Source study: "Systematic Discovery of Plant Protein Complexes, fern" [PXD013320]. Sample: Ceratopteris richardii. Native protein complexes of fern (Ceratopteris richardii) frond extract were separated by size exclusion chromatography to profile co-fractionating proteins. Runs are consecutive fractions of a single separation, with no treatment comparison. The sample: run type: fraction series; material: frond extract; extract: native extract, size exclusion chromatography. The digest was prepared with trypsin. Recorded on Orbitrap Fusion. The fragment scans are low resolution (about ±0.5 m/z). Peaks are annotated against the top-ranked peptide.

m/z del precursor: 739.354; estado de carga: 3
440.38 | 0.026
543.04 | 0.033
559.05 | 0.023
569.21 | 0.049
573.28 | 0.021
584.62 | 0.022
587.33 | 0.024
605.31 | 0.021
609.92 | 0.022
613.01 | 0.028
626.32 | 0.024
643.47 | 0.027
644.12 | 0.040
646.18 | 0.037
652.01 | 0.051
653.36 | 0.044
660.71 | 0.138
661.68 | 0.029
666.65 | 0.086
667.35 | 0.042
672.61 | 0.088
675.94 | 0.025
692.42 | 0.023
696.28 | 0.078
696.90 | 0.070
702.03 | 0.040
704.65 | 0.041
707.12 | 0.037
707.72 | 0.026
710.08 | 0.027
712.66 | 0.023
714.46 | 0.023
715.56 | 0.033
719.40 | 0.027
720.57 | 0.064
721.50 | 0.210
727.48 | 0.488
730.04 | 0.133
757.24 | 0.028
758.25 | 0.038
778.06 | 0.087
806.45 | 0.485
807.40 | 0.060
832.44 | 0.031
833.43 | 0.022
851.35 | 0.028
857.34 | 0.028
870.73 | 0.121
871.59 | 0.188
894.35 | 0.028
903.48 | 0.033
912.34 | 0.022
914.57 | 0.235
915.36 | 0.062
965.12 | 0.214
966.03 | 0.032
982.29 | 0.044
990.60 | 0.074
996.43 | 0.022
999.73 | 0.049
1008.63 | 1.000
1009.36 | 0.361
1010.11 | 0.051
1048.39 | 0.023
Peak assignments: 605.31 = b6, 672.61 = y19^3, 778.06 = y14^2, 806.45 = y15^2, 870.73 = y16^2, 912.34 = b9, 914.57 = y17^2, 965.12 = y18^2 or b19^2, 1008.63 = y19^2
Suggested sequence: SLSTSEGYSGYGAEQGEKPLR
Chance of being right: 90%
Theoretical neutral mass: 2215.0393 Da; Intensity explained: 41%; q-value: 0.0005; Taxon: Ceratopteris richardii; Neutral mass: 2215.040 Da; Residues the ladder does not order: S1-L2, S3-T4, Y8-S9, G10-R21